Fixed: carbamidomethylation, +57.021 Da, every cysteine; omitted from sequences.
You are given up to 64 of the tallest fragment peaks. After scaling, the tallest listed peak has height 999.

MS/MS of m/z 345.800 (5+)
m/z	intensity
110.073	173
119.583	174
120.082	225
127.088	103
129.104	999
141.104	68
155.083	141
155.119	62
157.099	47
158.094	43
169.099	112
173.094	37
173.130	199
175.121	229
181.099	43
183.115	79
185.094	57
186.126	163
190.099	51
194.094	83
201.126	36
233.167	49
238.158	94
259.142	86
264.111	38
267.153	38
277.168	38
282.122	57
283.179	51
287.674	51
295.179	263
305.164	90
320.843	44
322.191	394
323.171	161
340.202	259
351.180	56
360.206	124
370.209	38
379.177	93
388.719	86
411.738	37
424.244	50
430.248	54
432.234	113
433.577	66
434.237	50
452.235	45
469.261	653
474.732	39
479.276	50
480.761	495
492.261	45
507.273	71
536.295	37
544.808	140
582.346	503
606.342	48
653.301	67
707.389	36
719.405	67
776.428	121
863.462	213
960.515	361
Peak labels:
  110.073 imm. H
  120.082 imm. F
  127.088 internal-GP-CO
  155.083 internal-GP
  157.099 internal-PS-CO
  158.094 y(1)-NH3
  169.099 b(2)-NH3
  173.130 internal-TV-CO
  175.121 y(1)
  183.115 internal-TV-H2O
  185.094 internal-PS
  186.126 b(2)
  201.126 internal-TV
  264.111 internal-SGH-H2O
  282.122 internal-SGH
  283.179 b(3)
  305.164 y(2)-NH3
  320.843 y(8)+++
  322.191 y(2)
  323.171 b(4)-NH3
  340.202 b(4)
  360.206 y(5)++
  379.177 internal-PSGH
  388.719 y(6)++
  430.248 y(11)+++
  432.234 y(7)++
  452.235 y(3)-NH3
  469.261 y(3)
  480.761 y(8)++
  492.261 internal-PSGHL
  536.295 y(9)-NH3++
  544.808 y(9)++
  582.346 y(4)
  719.405 y(5)
  776.428 y(6)
  863.462 y(7)
  960.515 y(8)
Assignment: KGPGPTVKPSGHLFFR
How sure: 0.99
PTMs: none
Elemental formula: C81H125N23O19
Cleavages seen: 13 of 15
Taxon: Homo sapiens
Observed mass: 1723.964 Da
Order taken from the database: K1-G2, T6-V7

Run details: The sample comes from Homo sapiens. Precursors were fragmented using HCD.